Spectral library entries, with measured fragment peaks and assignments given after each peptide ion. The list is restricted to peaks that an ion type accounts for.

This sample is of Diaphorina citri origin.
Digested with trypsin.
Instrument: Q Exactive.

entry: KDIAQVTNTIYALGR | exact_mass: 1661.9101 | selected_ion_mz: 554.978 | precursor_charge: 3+
136.08;175 "imm Y"
175.12;120 "y(1)"
215.11;83 "y(2)-17"
232.14;51 "y(2)"
345.22;153 "y(3)"
416.26;267 "y(4)"
579.32;999 "y(5)"
655.38;116 "b(6)"
692.41;123 "y(6)"
953.50;100 "b(9)-18"
Probability correct: 0.99

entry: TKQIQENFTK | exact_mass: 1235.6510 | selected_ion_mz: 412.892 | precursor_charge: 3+
86.10;999 "imm L/I"
101.07;215 "imm Q"
102.06;131 "imm E"
120.08;406 "imm F"
129.10;844 "y(1)-18"
130.09;186 "y(1)-17"
147.11;293 "y(1)"
230.15;347 "b(2)"
248.16;262 "y(2)"
340.20;150 "b(3)-18"
358.21;221 "b(3)"
363.17;200 "internal NFT"
471.30;128 "b(4)"
Probability correct: 0.99

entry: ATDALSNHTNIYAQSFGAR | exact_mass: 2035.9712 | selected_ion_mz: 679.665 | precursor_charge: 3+
145.10;413 "a(2)"
155.08;205 "b(2)-18"
173.09;264 "b(2)"
175.12;191 "y(1)"
270.11;335 "b(3)-18"
288.12;350 "b(3)"
303.18;294 "y(3)"
324.17;135 "y(6)-18^2"
359.16;216 "b(4)"
450.24;234 "y(4)"
537.28;517 "y(5)"
648.31;109 "y(6)-17"
665.34;519 "y(6)"
673.83;104 "y(12)-18^2"
682.84;156 "y(12)^2"
736.37;999 "y(7)"
783.38;111 "y(14)^2"
839.93;108 "y(15)^2"
899.43;794 "y(8)"
924.44;104 "y(17)-17^2"
924.94;212 "y(17)-17^2 iso1"
932.96;283 "y(17)^2"
1012.53;133 "y(9)"
1025.46;315 "b(10)"
1126.56;311 "y(10)"
1138.55;232 "b(11)"
1227.62;218 "y(11)"
Probability correct: 0.99